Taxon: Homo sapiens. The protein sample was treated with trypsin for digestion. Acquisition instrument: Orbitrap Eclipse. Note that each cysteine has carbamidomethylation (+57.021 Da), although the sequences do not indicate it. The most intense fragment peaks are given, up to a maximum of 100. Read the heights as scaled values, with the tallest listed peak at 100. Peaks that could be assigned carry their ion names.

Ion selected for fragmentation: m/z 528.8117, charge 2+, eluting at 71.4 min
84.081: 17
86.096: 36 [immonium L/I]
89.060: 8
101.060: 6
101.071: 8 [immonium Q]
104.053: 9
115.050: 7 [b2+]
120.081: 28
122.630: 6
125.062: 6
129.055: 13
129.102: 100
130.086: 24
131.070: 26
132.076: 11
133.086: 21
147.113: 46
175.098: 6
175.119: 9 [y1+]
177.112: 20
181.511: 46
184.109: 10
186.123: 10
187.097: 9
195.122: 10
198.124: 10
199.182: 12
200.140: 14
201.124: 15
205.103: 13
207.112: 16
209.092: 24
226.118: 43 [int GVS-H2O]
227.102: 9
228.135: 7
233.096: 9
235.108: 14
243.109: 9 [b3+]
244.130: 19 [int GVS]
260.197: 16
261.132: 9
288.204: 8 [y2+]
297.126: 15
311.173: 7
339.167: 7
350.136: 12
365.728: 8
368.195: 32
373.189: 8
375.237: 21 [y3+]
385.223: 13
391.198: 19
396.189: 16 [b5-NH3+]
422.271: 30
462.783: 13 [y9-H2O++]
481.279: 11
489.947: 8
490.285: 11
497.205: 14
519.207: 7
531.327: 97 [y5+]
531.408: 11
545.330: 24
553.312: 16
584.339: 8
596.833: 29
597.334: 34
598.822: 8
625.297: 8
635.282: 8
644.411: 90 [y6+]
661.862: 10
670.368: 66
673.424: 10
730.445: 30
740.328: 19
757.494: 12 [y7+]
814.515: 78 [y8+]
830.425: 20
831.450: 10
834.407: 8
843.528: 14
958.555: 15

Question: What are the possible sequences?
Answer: GGQGLLGVSIR
Est. probability: 99%

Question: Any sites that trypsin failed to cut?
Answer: No missed sites.

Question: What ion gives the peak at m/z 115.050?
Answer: Ion: b2+. m/z: 115.050. Corresponds to the first 2 residues (GG), charge 1+.